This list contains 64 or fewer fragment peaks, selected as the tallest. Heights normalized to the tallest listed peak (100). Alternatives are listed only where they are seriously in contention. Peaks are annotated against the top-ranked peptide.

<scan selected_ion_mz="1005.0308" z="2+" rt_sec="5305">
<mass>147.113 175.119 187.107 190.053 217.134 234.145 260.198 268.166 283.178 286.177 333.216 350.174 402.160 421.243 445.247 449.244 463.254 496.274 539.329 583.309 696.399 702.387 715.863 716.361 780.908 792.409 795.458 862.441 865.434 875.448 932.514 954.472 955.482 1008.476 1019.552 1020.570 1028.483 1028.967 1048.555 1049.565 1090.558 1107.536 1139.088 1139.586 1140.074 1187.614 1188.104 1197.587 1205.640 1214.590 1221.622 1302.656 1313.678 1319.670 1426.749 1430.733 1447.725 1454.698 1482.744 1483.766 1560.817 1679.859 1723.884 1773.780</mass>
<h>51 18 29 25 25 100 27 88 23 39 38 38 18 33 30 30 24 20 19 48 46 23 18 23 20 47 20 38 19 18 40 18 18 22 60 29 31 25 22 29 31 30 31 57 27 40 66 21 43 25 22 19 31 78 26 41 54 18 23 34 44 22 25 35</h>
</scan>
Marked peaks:
  147.113 y1
  234.145 y2
  333.216 y3
  496.274 y4
  583.309 y5
  696.399 y6
  795.458 y7
  932.514 y8
  1019.552 y9
  1205.640 y10
  1319.670 y11
  1447.725 y12
  1560.817 y13
  780.908 y13++
  1723.884 y14
  862.441 y14++
  955.482 y16++
  187.107 b2
  286.177 b3
  449.244 b4
  1214.590 b10
  1313.678 b11
  1426.749 b12
  1187.614 y10-H2O
  1302.656 y11-NH3
  1430.733 y12-NH3
  715.863 y12-NH3++
  268.166 b3-H2O
  1197.587 b10-NH3
  421.243 a4
  350.174 int(SVY)
  463.254 int(SVYL)
  716.361 y12-NH3++ isotope
Matches:
#1 VSVYLQNWSHVLSYVSK 99%
PTMs: none | Backbone bonds with an ion: 16 of 16 | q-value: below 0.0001 | Protein: COP9 signalosome complex subunit 1 (GPS1, Q13098) | Position in protein: 208-224 | Organism: Homo sapiens | Measured neutral mass: 2008.047 Da | Order not shown by the fragments: none

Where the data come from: Sample from Homo sapiens. The peptides result from digestion with trypsin. The fragmentation method was HCD, and the measurements were made on Q Exactive HF.